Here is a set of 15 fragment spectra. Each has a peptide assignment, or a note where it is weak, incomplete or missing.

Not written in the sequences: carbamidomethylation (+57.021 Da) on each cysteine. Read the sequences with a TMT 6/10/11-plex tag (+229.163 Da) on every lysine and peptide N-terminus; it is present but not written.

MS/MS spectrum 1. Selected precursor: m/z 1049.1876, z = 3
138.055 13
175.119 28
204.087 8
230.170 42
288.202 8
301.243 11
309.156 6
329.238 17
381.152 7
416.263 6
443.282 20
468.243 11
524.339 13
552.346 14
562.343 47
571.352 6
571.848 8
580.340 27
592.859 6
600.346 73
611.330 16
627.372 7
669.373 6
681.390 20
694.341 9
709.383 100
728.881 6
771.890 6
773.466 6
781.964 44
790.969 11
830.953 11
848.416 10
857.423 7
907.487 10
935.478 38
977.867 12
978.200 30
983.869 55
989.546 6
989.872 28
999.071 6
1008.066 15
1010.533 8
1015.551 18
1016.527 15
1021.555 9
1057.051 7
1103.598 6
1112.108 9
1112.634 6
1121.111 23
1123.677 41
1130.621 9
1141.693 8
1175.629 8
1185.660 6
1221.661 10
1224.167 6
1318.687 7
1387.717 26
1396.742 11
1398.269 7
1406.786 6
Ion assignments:
175.119: y1 +R
288.202: y2 +L
416.263: y3 +Q
600.346: y5 +PS
1221.661: y8 +PKS(ph)
611.330: y8++
830.953: y13++
329.238: b1 +V
443.282: b2 +N
580.340: b3 +H
709.383: b4 +E
935.478: b6 +PE
468.243: b6++
669.373: y6-H3PO4
1123.677: y8-H3PO4
562.343: y8-H3PO4++
781.964: y13-H3PO4++
1057.051: y19-H3PO4++
694.341: b12-H3PO4++
857.423: b16-H3PO4++
301.243: a1
552.346: a3
681.390: a4
907.487: a6
1016.527: parent-H3PO4+++
381.152: internal-NHE
230.170: tag ion
ID: VNHEPEPASGAS(ph)PGATIPKS(ph)PSQLR 0.70; else VNHEPEPAS(ph)GASPGATIPKS(ph)PSQLR 0.30
The site of the modification is ambiguous.
Taxon: Rattus norvegicus

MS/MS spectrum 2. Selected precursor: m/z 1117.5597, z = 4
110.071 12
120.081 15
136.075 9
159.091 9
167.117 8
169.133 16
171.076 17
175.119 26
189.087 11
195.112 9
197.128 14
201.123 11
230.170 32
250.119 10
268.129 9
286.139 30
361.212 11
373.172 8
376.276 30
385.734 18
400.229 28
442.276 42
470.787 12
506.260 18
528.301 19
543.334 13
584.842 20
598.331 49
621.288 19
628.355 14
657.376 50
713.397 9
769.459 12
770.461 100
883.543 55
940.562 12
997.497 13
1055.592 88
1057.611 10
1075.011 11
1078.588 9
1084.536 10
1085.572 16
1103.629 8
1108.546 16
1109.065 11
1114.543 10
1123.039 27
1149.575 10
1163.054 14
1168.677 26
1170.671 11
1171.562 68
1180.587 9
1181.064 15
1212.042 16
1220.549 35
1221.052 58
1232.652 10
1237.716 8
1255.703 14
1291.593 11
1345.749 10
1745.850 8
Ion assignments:
175.119: y1 +R
400.229: y3 +PQ
598.331: y5 +PT
1220.549: y21++
543.334: b3 +EAL
657.376: b4 +N
770.461: b5 +I
883.543: b6 +I
940.562: b7 +G
1055.592: b8 +D
1168.677: b9 +I
1255.703: b10 +S
1123.039: y20-H3PO4++
1171.562: y21-H3PO4++
1212.042: y21-NH3++
167.117: internal-PP-CO
169.133: internal-PV-CO
171.076: internal-ST-H2O
189.087: internal-ST
195.112: internal-PP
197.128: internal-PV
201.123: internal-IS
286.139: internal-IGD
373.172: internal-GDIS
506.260: internal-PPPVD
621.288: internal-PPPVDD
110.071: H immonium
159.091: W immonium
230.170: tag ion
1221.052: y21++ isotope
ID: EALNIIGDISTSTVSTPVPPPVDDTWLQNTSSHS(ph)PTPQR 0.50; else EALNIIGDISTSTVSTPVPPPVDDTWLQNTS(ph)SHSPTPQR 0.15; else EALNIIGDISTSTVSTPVPPPVDDTWLQNTSS(ph)HSPTPQR 0.15
The site of the modification is ambiguous.
Taxon: Rattus norvegicus

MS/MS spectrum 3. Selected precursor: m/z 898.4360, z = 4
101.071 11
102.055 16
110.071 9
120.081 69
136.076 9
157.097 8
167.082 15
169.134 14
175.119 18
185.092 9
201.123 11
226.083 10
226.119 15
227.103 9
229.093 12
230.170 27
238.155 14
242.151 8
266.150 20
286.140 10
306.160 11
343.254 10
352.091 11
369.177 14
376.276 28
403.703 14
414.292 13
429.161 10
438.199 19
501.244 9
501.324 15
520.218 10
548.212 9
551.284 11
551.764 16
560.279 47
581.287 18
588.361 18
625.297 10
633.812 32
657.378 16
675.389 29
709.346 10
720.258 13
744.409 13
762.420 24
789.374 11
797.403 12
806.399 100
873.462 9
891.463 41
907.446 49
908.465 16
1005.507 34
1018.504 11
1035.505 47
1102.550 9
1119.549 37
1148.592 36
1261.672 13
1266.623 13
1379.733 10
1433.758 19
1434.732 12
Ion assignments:
175.119: y1 +R
306.160: y2 +M
581.287: y4 +FQ
709.346: y5 +Q
806.399: y6 +P
403.703: y6++
907.446: y7 +T
1035.505: y8 +Q
1148.592: y9 +L
1261.672: y10 +I
343.254: b1 +I
414.292: b2 +A
501.324: b3 +S
588.361: b4 +S
675.389: b5 +S
762.420: b6 +S
891.463: b7 +E
1005.507: b8 +N
1119.549: b9 +N
1266.623: b10 +F
789.374: y6-NH3
657.378: b5-H2O
744.409: b6-H2O
157.097: internal-VG
167.082: internal-PS-H2O
185.092: internal-PS
201.123: internal-LS
226.119: internal-PQ
229.093: internal-NN
242.151: internal-LQ
286.140: internal-GDI
352.091: internal-S(ph)PS
369.177: internal-PSSP
501.244: internal-PQFQ
101.071: Q immonium
102.055: E immonium
120.081: F immonium
230.170: tag ion
ID: IASSSSENNFLSGS(ph)PSSPVGDILQTPQFQMR 0.40; else IASSSSENNFLSGSPSS(ph)PVGDILQTPQFQMR 0.40; else IASSSSENNFLSGSPS(ph)SPVGDILQTPQFQMR 0.10; else IASSSSENNFLS(ph)GSPSSPVGDILQTPQFQMR 0.10
The site of the modification is ambiguous.
Taxon: Rattus norvegicus

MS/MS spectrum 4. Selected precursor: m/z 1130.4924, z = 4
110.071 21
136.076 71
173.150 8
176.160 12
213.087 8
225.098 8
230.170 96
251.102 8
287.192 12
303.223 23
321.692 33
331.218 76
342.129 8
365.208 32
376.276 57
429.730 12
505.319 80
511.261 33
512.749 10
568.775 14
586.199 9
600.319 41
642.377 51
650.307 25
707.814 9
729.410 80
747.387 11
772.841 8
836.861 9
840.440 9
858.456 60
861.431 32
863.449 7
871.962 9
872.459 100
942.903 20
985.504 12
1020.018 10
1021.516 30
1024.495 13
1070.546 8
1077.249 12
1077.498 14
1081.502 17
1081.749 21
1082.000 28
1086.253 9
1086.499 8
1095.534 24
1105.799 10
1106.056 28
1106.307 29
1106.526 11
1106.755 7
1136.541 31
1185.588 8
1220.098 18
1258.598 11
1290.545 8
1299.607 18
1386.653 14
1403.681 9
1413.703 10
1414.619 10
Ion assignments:
376.276: y1 +K
505.319: y2 +E
642.377: y3 +H
321.692: y3++
729.410: y4 +S
365.208: y4++
858.456: y5 +E
429.730: y5++
1021.516: y6 +Y
511.261: y6++
1136.541: y7 +D
568.775: y7++
1299.607: y8 +Y
650.307: y8++
707.814: y9++ +D
836.861: y11++ +EE
942.903: y13++ +PD
331.218: b1 +T
600.319: b4 +PGD
747.387: b5 +F
861.431: b6 +N
1024.495: b7 +Y
1095.534: b8 +A
1258.598: b9 +Y
1386.653: b10 +Q
872.459: b11++ +K
985.504: b13++ +PE
840.440: y5-H2O
863.449: b11-H2O++
1020.018: b14-H3PO4++
1070.546: b15-H3PO4++
1185.588: b17-H3PO4++
303.223: a1
213.087: internal-PD
225.098: internal-SH
342.129: internal-PDE
586.199: internal-PDEED
110.071: H immonium
136.076: Y immonium
230.170: tag ion
ID: TPGDFNYAYQKPES(ph)TTES(ph)PDEEDYDYESHEK 0.75; else TPGDFNYAYQKPEST(ph)TES(ph)PDEEDYDYESHEK 0.10; else TPGDFNYAYQKPESTT(ph)ES(ph)PDEEDYDYESHEK 0.05
The site of the modification is ambiguous.
Taxon: Rattus norvegicus

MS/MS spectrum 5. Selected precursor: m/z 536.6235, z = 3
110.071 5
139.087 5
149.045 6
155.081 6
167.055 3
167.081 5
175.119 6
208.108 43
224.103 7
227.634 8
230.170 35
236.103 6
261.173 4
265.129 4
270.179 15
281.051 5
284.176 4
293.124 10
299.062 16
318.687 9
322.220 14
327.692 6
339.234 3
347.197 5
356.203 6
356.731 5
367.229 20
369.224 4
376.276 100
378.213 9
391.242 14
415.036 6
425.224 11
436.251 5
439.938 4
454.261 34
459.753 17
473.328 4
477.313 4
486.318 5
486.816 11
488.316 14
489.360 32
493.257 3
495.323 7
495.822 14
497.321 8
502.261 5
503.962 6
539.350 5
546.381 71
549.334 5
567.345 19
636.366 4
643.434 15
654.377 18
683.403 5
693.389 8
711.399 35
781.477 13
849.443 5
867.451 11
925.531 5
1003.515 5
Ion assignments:
376.276: y1 +K
489.360: y2 +I
546.381: y3 +G
643.434: y4 +P
322.220: y4++
367.229: b1 +H
454.261: b2 +S
227.634: b2++
567.345: b3 +L
284.176: b3++
654.377: b4 +S
327.692: b4++
711.399: b5 +G
356.203: b5++
356.731: y5-H3PO4++
436.251: b2-H2O
549.334: b3-H2O
636.366: b4-H2O
318.687: b4-H2O++
693.389: b5-H2O
347.197: b5-H2O++
867.451: b7-H3PO4
339.234: a1
539.350: a3
683.403: a5
503.962: parent-H3PO4+++
155.081: internal-PG
110.071: H immonium
230.170: tag ion
ID: HSLSGSS(ph)PGIK 0.90; else HSLSGS(ph)SPGIK 0.05
The site of the modification is ambiguous.
Modified residues: phosphorylation on S7
Cleavages seen: 9 of 10
Taxon: Rattus norvegicus

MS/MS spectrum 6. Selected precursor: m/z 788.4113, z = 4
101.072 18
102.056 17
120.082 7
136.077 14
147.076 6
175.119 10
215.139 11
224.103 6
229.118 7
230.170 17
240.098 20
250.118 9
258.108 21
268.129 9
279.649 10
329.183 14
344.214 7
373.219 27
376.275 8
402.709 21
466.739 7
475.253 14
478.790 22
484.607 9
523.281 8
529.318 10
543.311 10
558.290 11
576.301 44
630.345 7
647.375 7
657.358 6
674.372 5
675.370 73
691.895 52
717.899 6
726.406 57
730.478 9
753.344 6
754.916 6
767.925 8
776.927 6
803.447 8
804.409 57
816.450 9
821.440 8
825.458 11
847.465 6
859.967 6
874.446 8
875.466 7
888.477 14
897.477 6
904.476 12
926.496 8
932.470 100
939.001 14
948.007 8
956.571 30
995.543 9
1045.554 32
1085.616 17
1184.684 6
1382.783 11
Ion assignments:
175.119: y1 +R
373.219: y3 +PT
730.478: y4 +K
956.571: y6 +PE
478.790: y6++
1085.616: y7 +E
543.311: y7++
1184.684: y8 +V
1382.783: y10 +PT
691.895: y10++
874.446: y13++ +PTS(ph)
344.214: b1 +N
475.253: b2 +M
576.301: b3 +T
675.370: b4 +V
804.409: b5 +E
932.470: b6 +Q
1045.554: b7 +L
726.406: y11-H3PO4++
776.927: y12-H3PO4++
825.458: y13-H3PO4++
897.477: y15-H3PO4++
948.007: y16-H3PO4++
558.290: b3-H2O
657.358: b4-H2O
647.375: a4
904.476: a6
215.139: internal-LT
229.118: internal-VE
240.098: internal-EQ-H2O
258.108: internal-EQ
101.072: Q immonium
102.056: E immonium
230.170: tag ion
ID: NMTVEQLLTGSPTS(ph)PTVEPEKPTR 0.98
Modified residues: phosphorylation on S14
Cleavages seen: 15 of 23
Taxon: Rattus norvegicus

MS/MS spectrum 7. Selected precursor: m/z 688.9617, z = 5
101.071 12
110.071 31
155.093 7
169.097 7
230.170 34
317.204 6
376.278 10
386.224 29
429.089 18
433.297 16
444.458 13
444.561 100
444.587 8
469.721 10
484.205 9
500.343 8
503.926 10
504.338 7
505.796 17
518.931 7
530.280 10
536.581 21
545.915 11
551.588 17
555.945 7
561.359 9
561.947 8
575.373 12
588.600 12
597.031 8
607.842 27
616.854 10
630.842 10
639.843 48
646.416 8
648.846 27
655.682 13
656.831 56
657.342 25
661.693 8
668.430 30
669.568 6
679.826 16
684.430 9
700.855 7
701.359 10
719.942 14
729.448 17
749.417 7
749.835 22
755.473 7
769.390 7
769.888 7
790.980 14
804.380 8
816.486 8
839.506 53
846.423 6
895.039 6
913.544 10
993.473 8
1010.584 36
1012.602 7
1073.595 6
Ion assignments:
376.278: y1 +K
433.297: y2 +G
561.359: y3 +Q
729.448: y5 +PA
816.486: y6 +S
913.544: y7 +P
1010.584: y8 +P
505.796: y8++
684.430: y9++ +K
719.942: y10++ +A
755.473: y11++ +A
790.980: y12++ +A
839.506: y13++ +P
317.204: b1 +S
484.205: b2 +S(ph)
469.721: b6++
749.835: b12++
545.915: b13+++ +H
588.600: b14+++ +Q
895.039: y14-NH3++
386.224: b2-H3PO4
700.855: b12-H3PO4++
769.390: b13-H3PO4++
500.343: internal-AAK
668.430: internal-PAAAK
101.071: Q immonium
110.071: H immonium
230.170: tag ion
701.359: b12-H3PO4++ isotope
769.888: b13-H3PO4++ isotope
ID: SS(ph)PSNRPPDGHGHQPAAAKPPSPAQGK 0.95
Modified residues: phosphorylation on S2
Cleavages seen: 17 of 26
Taxon: Rattus norvegicus

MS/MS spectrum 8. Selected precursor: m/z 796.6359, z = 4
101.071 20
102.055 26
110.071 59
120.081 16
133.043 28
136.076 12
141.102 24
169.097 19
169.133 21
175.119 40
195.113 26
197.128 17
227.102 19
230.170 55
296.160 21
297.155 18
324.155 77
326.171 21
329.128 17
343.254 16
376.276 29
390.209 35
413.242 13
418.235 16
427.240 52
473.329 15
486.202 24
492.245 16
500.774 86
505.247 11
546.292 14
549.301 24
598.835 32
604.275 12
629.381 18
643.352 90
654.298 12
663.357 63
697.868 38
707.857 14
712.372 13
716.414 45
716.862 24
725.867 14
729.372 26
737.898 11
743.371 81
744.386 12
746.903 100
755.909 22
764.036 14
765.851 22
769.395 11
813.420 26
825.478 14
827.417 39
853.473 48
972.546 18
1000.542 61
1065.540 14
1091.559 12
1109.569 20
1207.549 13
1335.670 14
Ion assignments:
175.119: y1 +R
390.209: y3 +SQ
643.352: y6 +PGV
1207.549: y11
604.275: y11++
765.851: y14++ +PPE
629.381: b4
716.414: b5 +S
853.473: b6 +H
427.240: b6++
1000.542: b7 +F
500.774: b7++
549.301: b8++ +P
598.835: b9++ +V
663.357: b10++ +E
743.371: b11++ +C
827.417: b13++ +PA
712.372: y7-H3PO4
813.420: y8-H3PO4
1109.569: y11-H3PO4
1335.670: y13-H3PO4
716.862: y14-H3PO4++
418.235: b6-H2O++
825.478: a6
972.546: a7
141.102: internal-PA-CO
169.097: internal-PA
169.133: internal-PV-CO
195.113: internal-PP
197.128: internal-PV
227.102: internal-PE
297.155: internal-PAQ
324.155: internal-PPE
326.171: internal-PVE
329.128: internal-CPA
486.202: internal-PVEC
492.245: internal-PAPPE
101.071: Q immonium
102.055: E immonium
110.071: H immonium
120.081: F immonium
133.043: C(cam) immonium
230.170: tag ion
ID: ANTLSHFPVECPAPPEPAQTS(ph)PGVSQR 0.98
Modified residues: phosphorylation on S21
Cleavages seen: 13 of 26
Taxon: Rattus norvegicus

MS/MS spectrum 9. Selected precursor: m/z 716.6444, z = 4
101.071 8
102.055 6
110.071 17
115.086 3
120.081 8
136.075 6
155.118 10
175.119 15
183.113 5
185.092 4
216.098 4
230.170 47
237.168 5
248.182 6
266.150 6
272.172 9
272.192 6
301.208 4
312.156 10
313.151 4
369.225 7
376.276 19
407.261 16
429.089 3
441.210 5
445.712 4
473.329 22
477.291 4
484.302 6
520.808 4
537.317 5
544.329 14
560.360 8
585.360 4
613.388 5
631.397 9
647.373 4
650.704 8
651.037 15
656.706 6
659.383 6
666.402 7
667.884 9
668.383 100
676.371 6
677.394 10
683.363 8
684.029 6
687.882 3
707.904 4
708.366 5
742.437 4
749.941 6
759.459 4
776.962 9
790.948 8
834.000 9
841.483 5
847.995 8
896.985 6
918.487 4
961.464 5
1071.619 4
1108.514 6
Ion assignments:
376.276: y1 +K
473.329: y2 +P
237.168: y2++
560.360: y3 +S
631.397: y4 +A
759.459: y5 +Q
301.208: b1 +A
544.329: b4 +ATA
742.437: b6 +PT
896.985: b14++
272.172: y3-NH3++
613.388: y4-H2O
749.941: b12-H3PO4++
847.995: b14-H3PO4++
313.151: internal-PSQ
441.210: internal-PSQQ
101.071: Q immonium
230.170: tag ion
ID: AATAPTATASKS(ph)PVPSQQASPK 0.60; else AATAPTATAS(ph)KSPVPSQQASPK 0.10; else AATAPTAT(ph)ASKSPVPSQQASPK 0.10; else AATAPT(ph)ATASKSPVPSQQASPK 0.05
The site of the modification is ambiguous.
Taxon: Rattus norvegicus

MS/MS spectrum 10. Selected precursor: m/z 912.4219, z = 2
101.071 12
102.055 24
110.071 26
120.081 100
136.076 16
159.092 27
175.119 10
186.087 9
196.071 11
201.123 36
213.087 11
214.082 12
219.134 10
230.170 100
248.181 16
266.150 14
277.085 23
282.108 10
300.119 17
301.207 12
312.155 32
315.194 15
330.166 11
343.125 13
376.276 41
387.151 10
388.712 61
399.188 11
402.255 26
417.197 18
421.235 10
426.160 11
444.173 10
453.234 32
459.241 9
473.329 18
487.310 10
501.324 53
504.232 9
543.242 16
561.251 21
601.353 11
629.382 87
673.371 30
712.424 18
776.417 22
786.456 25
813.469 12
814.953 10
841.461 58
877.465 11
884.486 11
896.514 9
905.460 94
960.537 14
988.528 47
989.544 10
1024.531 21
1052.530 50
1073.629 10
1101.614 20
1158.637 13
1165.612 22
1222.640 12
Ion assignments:
219.134: y2 +TV
301.207: b1 +A
402.255: b2 +T
501.324: b3 +V
629.382: b4 +Q
776.417: b5 +M(ox)
905.460: b6 +E
1052.530: b7 +F
1165.612: b8 +L
1222.640: b9 +G
201.123: y2-H2O
330.166: y3-H2O
417.197: y4-H3PO4
504.232: y5-H3PO4
561.251: y6-H3PO4
712.424: b5-CH4SO
841.461: b6-CH4SO
988.528: b7-CH4SO
1101.614: b8-CH4SO
1158.637: b9-CH4SO
473.329: a3
877.465: a6
1024.531: a7
101.071: Q immonium
102.055: E immonium
120.081: F immonium
230.170: tag ion
ID: ATVQM(ox)EFLGSS(ph)ETV 0.60; else ATVQM(ox)EFLGS(ph)SETV 0.20; else ATVQM(ox)EFLGSSET(ph)V 0.15
The site of the modification is ambiguous.

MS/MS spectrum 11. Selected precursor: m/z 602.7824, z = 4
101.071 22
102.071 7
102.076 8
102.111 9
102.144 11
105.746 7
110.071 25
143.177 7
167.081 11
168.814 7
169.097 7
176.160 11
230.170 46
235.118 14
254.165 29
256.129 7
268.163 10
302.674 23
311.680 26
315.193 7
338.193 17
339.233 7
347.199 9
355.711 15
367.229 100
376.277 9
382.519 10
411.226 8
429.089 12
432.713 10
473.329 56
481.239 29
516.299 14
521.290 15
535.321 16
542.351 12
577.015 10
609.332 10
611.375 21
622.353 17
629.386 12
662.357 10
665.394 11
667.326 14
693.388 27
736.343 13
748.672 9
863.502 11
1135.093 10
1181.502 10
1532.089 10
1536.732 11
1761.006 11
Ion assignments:
376.277: y1 +K
473.329: y2 +P
432.713: y5++ +HSS(ph)
481.239: y6++ +P
667.326: y10++
367.229: b1 +H
535.321: b3 +PA
268.163: b3++
622.353: b4 +S
311.680: b4++
693.388: b5 +A
347.199: b5++
411.226: b6++ +Q
542.351: y3-H3PO4
629.386: y4-H3PO4
315.193: y4-H3PO4++
863.502: y6-H3PO4
302.674: b4-H2O++
338.193: b5-H2O++
339.233: a1
665.394: a5
169.097: internal-PA
235.118: internal-PH
256.129: internal-PAS
101.071: Q immonium
110.071: H immonium
230.170: tag ion
ID: HPASAQSS(ph)PSSTPHSS(ph)PK 0.70; else HPASAQS(ph)SPSSTPHSS(ph)PK 0.10; else HPASAQSSPSST(ph)PHSS(ph)PK 0.05
The site of the modification is ambiguous.

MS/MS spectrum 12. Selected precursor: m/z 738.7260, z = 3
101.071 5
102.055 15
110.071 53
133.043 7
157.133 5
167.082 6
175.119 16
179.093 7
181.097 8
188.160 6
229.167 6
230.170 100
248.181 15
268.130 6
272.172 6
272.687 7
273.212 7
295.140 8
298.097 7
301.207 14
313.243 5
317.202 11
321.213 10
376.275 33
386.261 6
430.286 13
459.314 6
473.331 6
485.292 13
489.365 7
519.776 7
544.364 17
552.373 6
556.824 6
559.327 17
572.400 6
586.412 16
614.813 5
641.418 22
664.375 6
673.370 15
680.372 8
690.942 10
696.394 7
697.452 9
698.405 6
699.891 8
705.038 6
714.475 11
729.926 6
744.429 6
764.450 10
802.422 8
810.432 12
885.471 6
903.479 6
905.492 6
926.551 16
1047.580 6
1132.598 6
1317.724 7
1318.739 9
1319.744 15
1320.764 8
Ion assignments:
376.275: y1 +K
544.364: y3 +PA
272.687: y3++
641.418: y4 +P
321.213: y4++
926.551: y7 +PST
317.202: b1 +S
485.292: b3 +PA
696.394: b5 +PN
810.432: b6 +N
430.286: y2-NH3
386.261: a2
230.170: tag ion
ID: SPAPNNPTLS(ph)PSTPPAK 0.85; else SPAPNNPT(ph)LSPSTPPAK 0.10
The site of the modification is ambiguous.
Modified residues: phosphorylation on S10
Cleavages seen: 8 of 16
Taxon: Rattus norvegicus

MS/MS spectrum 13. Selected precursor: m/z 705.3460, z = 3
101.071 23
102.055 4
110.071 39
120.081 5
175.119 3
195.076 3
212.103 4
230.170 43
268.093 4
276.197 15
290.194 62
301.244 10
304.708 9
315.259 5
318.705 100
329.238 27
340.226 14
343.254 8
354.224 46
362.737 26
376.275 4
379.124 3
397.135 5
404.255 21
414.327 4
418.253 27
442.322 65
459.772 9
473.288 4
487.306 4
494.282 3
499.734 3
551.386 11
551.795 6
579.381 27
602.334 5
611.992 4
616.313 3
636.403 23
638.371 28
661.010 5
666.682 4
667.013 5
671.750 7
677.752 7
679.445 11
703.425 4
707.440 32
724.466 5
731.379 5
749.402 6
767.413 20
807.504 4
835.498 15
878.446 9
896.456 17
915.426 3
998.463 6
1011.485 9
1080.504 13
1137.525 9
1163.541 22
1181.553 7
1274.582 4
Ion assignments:
638.371: y3 +KDF
767.413: y4 +E
896.456: y5 +E
1011.485: y6 +D
329.238: b1 +V
442.322: b2 +L
579.381: b3 +H
290.194: b3++
636.403: b4 +G
318.705: b4++
707.440: b5 +A
354.224: b5++
835.498: b6 +Q
418.253: b6++
749.402: y4-H2O
878.446: y5-H2O
1080.504: y7-H3PO4
1181.553: y8-H3PO4
459.772: b7-H2O++
301.244: a1
414.327: a2
551.386: a3
679.445: a5
807.504: a6
473.288: internal-KD
487.306: internal-EK
602.334: internal-EKD
731.379: internal-DEEK
101.071: Q immonium
102.055: E immonium
110.071: H immonium
120.081: F immonium
230.170: tag ion
ID: VLHGAQTS(ph)DEEKDF 0.55; else VLHGAQT(ph)SDEEKDF 0.45
The site of the modification is ambiguous.
Taxon: Rattus norvegicus

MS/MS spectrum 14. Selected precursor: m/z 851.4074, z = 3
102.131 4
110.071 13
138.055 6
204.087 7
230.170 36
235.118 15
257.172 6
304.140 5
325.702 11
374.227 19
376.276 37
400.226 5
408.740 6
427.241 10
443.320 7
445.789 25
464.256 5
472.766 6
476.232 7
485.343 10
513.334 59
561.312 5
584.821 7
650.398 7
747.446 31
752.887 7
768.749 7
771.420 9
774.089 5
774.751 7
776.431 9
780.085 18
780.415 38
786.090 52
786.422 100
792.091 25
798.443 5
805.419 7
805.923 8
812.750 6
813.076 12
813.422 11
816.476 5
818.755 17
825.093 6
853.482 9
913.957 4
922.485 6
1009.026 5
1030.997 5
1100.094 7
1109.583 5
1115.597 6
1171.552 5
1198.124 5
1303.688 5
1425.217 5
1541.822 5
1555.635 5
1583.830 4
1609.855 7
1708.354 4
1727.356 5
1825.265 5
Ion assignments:
376.276: y1 +K
513.334: y2 +H
257.172: y2++
650.398: y3 +H
325.702: y3++
747.446: y4 +P
374.227: y4++
485.343: b2 +VR
476.232: b6++
816.476: y5-H3PO4
408.740: y5-H3PO4++
472.766: y6-H3PO4++
1303.688: y10-H3PO4
853.482: b6-H3PO4
427.241: b6-H3PO4++
818.755: parent-H3PO4+++
110.071: H immonium
230.170: tag ion
ID: VRPSS(ph)DLSNSTGQS(ph)PHHK 0.60; else VRPS(ph)SDLSNSTGQS(ph)PHHK 0.35
The site of the modification is ambiguous.
Taxon: Rattus norvegicus

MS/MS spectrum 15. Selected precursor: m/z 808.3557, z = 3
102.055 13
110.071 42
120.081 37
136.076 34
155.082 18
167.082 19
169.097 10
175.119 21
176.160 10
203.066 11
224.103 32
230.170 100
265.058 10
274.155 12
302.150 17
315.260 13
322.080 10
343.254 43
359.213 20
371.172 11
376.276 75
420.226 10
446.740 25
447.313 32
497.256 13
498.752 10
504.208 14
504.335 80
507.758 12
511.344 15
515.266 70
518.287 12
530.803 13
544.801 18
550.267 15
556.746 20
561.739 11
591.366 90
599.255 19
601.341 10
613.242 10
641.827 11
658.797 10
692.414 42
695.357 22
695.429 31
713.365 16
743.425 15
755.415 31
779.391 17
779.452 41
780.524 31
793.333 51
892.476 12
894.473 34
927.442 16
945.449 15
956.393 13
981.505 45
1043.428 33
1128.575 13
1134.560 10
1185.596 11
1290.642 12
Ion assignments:
376.276: y1 +K
447.313: y2 +A
504.335: y3 +G
591.366: y4 +S
692.414: y5 +T
779.452: y6 +S
894.473: y7 +D
981.505: y8 +S
1128.575: y9 +F
1185.596: y10 +G
641.827: y11++ +P
359.213: b1 +E
613.242: b3 +SS(ph)
515.266: b3-H3PO4
713.365: b5-H3PO4
793.333: b5-H2O
956.393: b6-H2O
1043.428: b7-H3PO4
155.082: internal-PG
203.066: internal-SD
265.058: internal-S(ph)P
302.150: internal-PGF
322.080: internal-S(ph)PG
504.208: internal-PGFSD
102.055: E immonium
120.081: F immonium
136.076: Y immonium
230.170: tag ion
ID: ESS(ph)PTYS(ph)PGFSDSTSGAK 0.70; else ES(ph)SPTYS(ph)PGFSDSTSGAK 0.20
The site of the modification is ambiguous.
Taxon: Rattus norvegicus

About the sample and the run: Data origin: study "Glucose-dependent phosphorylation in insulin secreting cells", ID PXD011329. Organism(s): Rattus norvegicus. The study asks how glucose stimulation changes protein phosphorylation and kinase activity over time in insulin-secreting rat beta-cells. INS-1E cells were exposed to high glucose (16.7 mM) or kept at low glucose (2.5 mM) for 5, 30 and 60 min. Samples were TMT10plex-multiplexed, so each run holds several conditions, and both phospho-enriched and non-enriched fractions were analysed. Proteolysis: trypsin. For these measurements the instrument was LTQ Orbitrap Elite.